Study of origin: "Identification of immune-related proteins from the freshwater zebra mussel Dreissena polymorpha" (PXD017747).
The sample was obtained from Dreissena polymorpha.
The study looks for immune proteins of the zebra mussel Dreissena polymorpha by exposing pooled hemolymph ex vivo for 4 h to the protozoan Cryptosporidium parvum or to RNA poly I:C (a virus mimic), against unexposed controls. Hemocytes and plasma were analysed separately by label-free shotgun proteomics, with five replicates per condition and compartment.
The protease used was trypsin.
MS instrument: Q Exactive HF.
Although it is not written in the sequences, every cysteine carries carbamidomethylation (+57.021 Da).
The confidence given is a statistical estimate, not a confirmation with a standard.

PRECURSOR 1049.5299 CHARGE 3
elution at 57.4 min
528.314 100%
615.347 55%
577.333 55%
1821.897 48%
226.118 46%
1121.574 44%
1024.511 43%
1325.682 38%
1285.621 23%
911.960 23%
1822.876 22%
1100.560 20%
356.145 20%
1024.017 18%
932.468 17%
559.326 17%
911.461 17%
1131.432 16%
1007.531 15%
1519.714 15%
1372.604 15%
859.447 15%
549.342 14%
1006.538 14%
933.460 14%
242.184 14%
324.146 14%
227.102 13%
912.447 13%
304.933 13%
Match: KLTYAPEEPAPQPSAETSKDFMISPGNIK
Chance of being right: 0.90
Theoretical neutral mass: 3145.5642 Da; Error: +1.2 ppm; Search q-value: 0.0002; Protein: Arrestin C-terminal-like domain-containing protein (DPMN_134151, A0A9D4FWQ1); Position in protein: 172-200
Fragment ions: {"528.314": "y5", "615.347": "y6", "1006.538": "y9", "1121.574": "y10", "1821.897": "y17", "911.461": "y17^2", "1024.017": "y19^2", "1285.621": "y24^2", "242.184": "b2", "577.333": "b5", "932.468": "b8", "1100.560": "b10", "1325.682": "b12", "559.326": "b5-H2O", "549.342": "a5", "226.118": "internal-PQ", "227.102": "internal-PE", "356.145": "internal-PEE", "911.960": "y17^2 iso1", "1024.511": "y19^2 iso1"}